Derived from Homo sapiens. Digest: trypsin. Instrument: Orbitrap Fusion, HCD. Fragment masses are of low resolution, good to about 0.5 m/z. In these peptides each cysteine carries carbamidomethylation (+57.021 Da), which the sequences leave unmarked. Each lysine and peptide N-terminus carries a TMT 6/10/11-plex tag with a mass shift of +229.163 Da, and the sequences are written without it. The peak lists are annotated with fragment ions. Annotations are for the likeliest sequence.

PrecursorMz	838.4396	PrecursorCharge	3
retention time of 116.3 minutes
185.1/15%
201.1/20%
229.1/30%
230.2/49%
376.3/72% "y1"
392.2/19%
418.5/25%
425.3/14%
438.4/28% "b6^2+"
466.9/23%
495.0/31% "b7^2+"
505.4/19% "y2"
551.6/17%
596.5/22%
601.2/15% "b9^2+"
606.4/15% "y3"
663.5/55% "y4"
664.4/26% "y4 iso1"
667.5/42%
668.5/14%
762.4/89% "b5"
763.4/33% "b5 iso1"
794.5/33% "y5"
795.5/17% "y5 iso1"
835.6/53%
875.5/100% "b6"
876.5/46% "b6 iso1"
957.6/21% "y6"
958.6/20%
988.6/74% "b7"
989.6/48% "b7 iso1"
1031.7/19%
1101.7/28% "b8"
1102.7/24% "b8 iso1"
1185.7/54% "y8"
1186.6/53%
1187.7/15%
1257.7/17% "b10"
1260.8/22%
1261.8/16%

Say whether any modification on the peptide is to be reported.
Modifications to report: none.

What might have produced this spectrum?
  DSNTDILLVGAPMYMGTEK: 0.99

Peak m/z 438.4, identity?
The peak at m/z 438.4 is assigned to b6^2+, which represents the first 6 residues (DSNTDI), charge 2+.

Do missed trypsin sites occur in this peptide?
There are none.

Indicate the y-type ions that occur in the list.
y1, y2, y3, y4, y5, y6 and y8.

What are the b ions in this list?
b5, b6, b7, b8, b9 and b10.